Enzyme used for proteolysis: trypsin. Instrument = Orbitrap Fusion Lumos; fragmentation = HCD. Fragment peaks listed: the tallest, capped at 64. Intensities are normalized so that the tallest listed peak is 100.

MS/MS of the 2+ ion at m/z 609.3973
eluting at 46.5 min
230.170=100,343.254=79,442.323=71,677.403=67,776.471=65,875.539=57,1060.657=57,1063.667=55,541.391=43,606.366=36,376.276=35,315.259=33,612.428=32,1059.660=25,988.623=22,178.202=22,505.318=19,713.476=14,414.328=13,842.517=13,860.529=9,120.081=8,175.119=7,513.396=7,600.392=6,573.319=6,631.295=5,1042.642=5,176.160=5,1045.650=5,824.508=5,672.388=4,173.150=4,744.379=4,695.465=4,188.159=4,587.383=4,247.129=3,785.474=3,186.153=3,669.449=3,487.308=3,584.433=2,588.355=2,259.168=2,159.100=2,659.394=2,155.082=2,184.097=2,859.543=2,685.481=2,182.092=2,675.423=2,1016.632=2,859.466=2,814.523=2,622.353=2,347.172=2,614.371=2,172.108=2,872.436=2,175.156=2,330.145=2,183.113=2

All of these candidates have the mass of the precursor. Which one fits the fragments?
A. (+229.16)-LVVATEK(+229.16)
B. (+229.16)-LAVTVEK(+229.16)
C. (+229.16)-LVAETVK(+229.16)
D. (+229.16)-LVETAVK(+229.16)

A, that is, (+229.16)-LVVATEK(+229.16). Matches (b and y ions) = 12 for A, 6 for B, 6 for C and 6 for D.

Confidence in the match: almost certain
Fragment ions: 376.28 (y1); 505.32 (y2); 606.37 (y3); 677.40 (y4); 776.47 (y5); 875.54 (y6); 343.25 (b1); 442.32 (b2); 541.39 (b3); 612.43 (b4); 713.48 (b5); 842.52 (b6); 487.31 (y2-H2O); 588.36 (y3-H2O); 659.39 (y4-H2O); 695.47 (b5-H2O); 824.51 (b6-H2O); 315.26 (a1); 414.33 (a2); 513.40 (a3); 584.43 (a4); 685.48 (a5); 814.52 (a6); 600.39 (parent-H2O²⁺); 230.17 (intact tag)